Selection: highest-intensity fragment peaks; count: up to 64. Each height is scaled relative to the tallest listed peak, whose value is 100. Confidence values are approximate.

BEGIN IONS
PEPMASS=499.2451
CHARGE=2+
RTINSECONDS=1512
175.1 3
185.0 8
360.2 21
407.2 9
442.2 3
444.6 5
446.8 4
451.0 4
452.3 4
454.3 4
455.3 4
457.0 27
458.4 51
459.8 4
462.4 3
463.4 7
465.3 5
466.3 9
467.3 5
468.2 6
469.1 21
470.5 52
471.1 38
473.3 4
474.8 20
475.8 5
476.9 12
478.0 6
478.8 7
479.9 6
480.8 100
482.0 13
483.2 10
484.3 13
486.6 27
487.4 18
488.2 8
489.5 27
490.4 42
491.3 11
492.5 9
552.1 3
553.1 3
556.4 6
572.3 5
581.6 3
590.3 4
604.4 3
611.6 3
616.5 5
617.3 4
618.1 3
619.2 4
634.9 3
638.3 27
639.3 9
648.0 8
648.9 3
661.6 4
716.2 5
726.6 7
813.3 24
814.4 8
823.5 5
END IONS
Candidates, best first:
- (+27.99)-RPPSGDNAR (80%)
- other (20%)
Fragment ions: y1 175.1; b1 185.0; y3 360.2; y8^2+ 407.2; b4 466.3; precursor-H2O^2+ 490.4; y6 619.2; b6 638.3; b6 13C 639.3; y7 716.2; y8 813.3; y8 13C 814.4

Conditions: The sample comes from Homo sapiens. Sample details: strain: JVM-3; material: cells; treatment: Siglec-7(R124A)-Fc binding-deficient control bait; extract: streptavidin pull-down of proximity-biotinylated proteins. Digestion: trypsin. The spectra come from LTQ Orbitrap Elite, and fragmentation was by CID. Low-resolution MS/MS; allow 0.5 m/z on fragment masses.